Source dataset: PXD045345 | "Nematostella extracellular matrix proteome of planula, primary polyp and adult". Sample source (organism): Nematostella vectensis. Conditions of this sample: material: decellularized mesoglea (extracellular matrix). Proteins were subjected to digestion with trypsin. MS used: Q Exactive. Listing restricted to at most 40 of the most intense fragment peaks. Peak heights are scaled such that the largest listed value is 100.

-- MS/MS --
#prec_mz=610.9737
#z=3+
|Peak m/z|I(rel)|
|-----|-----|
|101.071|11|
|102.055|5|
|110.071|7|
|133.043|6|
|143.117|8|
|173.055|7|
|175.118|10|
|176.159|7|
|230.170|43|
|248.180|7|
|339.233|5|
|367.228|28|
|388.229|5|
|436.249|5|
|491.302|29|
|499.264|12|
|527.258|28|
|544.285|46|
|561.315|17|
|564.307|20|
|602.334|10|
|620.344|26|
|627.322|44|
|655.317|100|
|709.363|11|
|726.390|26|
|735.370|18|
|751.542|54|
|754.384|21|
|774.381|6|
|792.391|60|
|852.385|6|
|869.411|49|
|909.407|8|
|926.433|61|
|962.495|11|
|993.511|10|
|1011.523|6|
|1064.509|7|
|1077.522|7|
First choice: [TMT6plex]-HC[Carbamidomethyl]QVDGLGDEDK[TMT6plex] - 99%
Modifications: a TMT 6/10/11-plex tag on the N-terminus, carbamidomethylation on C2 and a TMT 6/10/11-plex tag on K12; Molecular formula: C70[13C]8H125N19[15N]2O27S; Precursor mass error: +0.5 ppm; Matched intensity: 75%; Cleavages seen: 10 of 11; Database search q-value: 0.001; Measured neutral mass: 1829.899 Da; Termini: one end was not made by the enzyme; Residues whose order the peaks leave open: D11-K12
Labelled peaks:
- 101.07: Q immonium
- 102.06: E immonium
- 110.07: H immonium
- 133.04: C(cam) immonium
- 173.06: int(DG)
- 230.17: cleaved tag
- 339.23: a1+
- 367.23: b1+
- 491.30: y2+
- 499.26: a2+
- 527.26: b2+
- 602.33: y3-H2O+
- 620.34: y3+
- 627.32: a3+
- 655.32: b3+
- 726.39: a4+
- 735.37: y4+
- 754.38: b4+
- 774.38: y5-H2O+
- 792.39: y5+
- 852.39: b5-NH3+
- 869.41: b5+
- 909.41: b6-NH3+
- 926.43: b6+
- 962.50: y7+
- 1077.52: y8+